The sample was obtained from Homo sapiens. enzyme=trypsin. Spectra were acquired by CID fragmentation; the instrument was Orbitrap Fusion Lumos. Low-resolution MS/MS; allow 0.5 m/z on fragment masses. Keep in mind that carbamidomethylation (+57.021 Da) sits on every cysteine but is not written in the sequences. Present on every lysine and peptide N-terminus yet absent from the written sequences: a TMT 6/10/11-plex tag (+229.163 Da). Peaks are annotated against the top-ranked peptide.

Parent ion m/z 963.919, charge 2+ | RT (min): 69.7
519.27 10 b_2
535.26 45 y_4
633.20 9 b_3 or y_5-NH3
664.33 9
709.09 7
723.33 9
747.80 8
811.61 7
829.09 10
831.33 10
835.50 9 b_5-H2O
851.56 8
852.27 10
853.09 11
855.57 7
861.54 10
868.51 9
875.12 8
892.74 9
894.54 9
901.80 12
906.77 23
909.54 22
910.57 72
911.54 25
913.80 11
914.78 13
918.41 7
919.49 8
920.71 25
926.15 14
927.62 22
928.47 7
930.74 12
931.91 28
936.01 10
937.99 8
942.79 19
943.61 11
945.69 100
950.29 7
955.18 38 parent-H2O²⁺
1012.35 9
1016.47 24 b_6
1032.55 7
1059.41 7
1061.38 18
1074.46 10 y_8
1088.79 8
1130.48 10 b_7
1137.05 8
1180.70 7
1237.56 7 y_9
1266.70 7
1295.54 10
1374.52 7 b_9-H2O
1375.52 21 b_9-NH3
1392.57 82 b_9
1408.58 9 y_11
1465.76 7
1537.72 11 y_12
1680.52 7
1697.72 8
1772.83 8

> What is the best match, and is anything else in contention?
CENGYYNFDSICR
Match probability: 99%